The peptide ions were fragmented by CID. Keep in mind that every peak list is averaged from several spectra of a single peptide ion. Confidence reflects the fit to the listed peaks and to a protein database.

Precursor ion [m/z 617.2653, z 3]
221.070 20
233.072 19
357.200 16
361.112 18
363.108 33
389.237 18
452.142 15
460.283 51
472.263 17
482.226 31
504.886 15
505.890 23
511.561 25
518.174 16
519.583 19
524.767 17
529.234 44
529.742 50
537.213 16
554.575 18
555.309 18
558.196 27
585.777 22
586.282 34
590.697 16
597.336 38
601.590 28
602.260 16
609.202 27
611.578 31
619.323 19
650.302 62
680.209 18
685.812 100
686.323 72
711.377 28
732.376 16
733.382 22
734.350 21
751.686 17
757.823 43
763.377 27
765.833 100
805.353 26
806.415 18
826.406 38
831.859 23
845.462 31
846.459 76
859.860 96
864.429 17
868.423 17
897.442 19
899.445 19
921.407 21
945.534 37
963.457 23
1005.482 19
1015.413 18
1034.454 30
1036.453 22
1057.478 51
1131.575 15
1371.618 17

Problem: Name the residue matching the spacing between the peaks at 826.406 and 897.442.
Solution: Between the peaks lies a gap of 71.036, matching alanine (A), for which the residue mass is 71.037.

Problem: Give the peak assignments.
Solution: 389.237 y3 | 460.283 y4 | 597.336 y5 | 711.377 y6 | 826.406 y7 | 897.442 y8 | 1057.478 y9 | 529.234 y9(2+) | 585.777 y10(2+) | 650.302 y11(2+) | 685.812 y12(2+) | 765.833 y13(2+) | 554.575 y14(3+) | 859.860 y15(2+) | 680.209 b6 | 611.578 p-17(3+) | 361.112 int. C(cam)AE | 363.108 int. MC(cam)A | 529.742 y9(2+) M+1 | 686.323 y12(2+) M+1

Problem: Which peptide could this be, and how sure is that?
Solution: MGMC(cam)AELC(cam)ADNHALTR
Chance of being right: 99%